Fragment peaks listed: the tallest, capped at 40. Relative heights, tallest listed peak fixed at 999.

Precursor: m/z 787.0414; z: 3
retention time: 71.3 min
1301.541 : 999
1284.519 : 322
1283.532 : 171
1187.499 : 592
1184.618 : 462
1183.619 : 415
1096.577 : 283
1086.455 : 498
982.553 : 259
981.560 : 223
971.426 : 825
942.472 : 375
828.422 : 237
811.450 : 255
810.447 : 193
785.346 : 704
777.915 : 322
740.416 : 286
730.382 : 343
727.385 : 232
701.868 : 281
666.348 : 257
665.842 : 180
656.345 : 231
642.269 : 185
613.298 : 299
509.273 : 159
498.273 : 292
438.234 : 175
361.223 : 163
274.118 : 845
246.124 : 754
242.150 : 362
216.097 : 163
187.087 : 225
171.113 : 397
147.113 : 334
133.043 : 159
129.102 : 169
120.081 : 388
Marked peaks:
m/z 147.113: y1 +K
m/z 438.234: y3 +YQ
m/z 509.273: y4 +A
m/z 656.345: y5 +F
m/z 727.385: y6 +A
m/z 828.422: y7 +T
m/z 942.472: y8 +N
m/z 171.113: b2 +GL
m/z 740.416: b9
m/z 129.102: y1-H2O
m/z 120.081: imm F
m/z 133.043: imm C(cam)
Call: GLLGGGVSVEDC[Carbamidomethyl]C[Carbamidomethyl]LNTAFAYQK
Certainty: probable, 90%
Alternatives: n/a
Modifications: carbamidomethylation on C12 and carbamidomethylation on C13; Molecular formula: C101H159N27O34S2; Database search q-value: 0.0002; Protein match: Properdin (CFP, P27918); Stretches of unproven order: G1-L2, L3-V9, E10-L14, Y20-Q21

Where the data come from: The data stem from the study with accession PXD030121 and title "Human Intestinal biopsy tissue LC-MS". The sample analysed here came from Homo sapiens. Conditions of this sample: material: colon biopsy tissue; clinical group: severe ulcerative colitis; treatment: none (no infliximab history). enzyme=trypsin. Fragmentation was carried out by HCD, with Orbitrap Exploris 480 as the instrument.